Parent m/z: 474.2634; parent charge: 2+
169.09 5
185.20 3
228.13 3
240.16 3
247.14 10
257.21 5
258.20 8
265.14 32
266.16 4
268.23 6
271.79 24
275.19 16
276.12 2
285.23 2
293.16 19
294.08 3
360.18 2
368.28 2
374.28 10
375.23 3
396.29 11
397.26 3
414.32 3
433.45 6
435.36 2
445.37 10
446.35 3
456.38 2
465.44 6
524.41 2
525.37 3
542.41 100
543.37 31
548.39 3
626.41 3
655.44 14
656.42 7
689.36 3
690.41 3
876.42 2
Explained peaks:
* 257.21 = y2-H2O+
* 258.20 = y2-NH3+
* 265.14 = a2+
* 271.79 = y5++
* 275.19 = y2+ or b2-H2O+
* 293.16 = b2+
* 374.28 = y3+
* 375.23 = y3+ M+1
* 445.37 = y4+
* 446.35 = y4+ M+1
* 465.44 = precursor-H2O++
* 525.37 = y5-NH3+
* 542.41 = y5+
* 543.37 = y5+ M+1
* 655.44 = y6+
* 656.42 = y6+ M+1
Leading candidate: EYIPAVQK - almost certain, 99%
Modifications: none; Monoisotopic mass: 946.5124 Da; Matched intensity: 77%; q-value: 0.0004; Neutral mass: 946.512 Da

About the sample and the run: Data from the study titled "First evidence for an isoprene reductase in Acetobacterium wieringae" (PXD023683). Sample conditions: organism: enrichment culture (Acetobacterium wieringae and Comamonas sp.); material: cells; medium: H2/bicarbonate minimal medium; treatment: no isoprene; time: 10 days. Proteins were digested with trypsin. Which instrument and fragmentation? Orbitrap Fusion Lumos and HCD. Fragments were measured at unit resolution, so match them within 0.5 m/z.